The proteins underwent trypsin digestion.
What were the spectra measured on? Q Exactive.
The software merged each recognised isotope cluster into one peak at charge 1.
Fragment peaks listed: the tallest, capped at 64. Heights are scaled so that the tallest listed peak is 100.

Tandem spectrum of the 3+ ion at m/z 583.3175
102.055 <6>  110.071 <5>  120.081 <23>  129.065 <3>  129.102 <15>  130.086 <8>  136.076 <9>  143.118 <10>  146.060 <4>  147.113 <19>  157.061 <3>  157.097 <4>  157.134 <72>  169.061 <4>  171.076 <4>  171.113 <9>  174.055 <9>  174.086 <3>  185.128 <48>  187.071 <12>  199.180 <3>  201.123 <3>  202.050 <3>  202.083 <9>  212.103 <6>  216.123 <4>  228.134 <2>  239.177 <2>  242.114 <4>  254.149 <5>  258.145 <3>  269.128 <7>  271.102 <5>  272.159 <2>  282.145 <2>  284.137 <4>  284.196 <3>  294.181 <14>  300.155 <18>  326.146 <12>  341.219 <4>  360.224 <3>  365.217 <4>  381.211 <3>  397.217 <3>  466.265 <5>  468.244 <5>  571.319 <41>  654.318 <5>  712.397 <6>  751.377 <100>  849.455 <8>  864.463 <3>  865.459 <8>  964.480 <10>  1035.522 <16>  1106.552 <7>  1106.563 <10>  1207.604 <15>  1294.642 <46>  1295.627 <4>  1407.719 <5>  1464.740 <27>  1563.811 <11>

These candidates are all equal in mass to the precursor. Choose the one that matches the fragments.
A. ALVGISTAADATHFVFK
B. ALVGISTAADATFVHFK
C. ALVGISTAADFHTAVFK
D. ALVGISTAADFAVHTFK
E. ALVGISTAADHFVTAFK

Answer: E

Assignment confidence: 0.99
Peaks accounted for:
147.113 → y1 +K
294.181 → y2 +F
365.217 → y3 +A
466.265 → y4 +T
712.397 → y6 +FV
849.455 → y7 +H
964.480 → y8 +D
1035.522 → y9 +A
1106.563 → y10 +A
1207.604 → y11 +T
1294.642 → y12 +S
1407.719 → y13 +I
1464.740 → y14 +G
1563.811 → y15 +V
185.128 → b2 +AL
284.196 → b3 +V
341.219 → b4 +G
129.102 → y1-H2O
130.086 → y1-NH3
157.134 → a2
143.118 → int(GI-CO)
157.097 → int(VG)
171.113 → int(GI)
187.071 → int(AD)
201.123 → int(IS)
254.149 → int(VTA-H2O)
258.145 → int(GIS)
272.159 → int(VTA)
110.071 → imm. H
120.081 → imm. F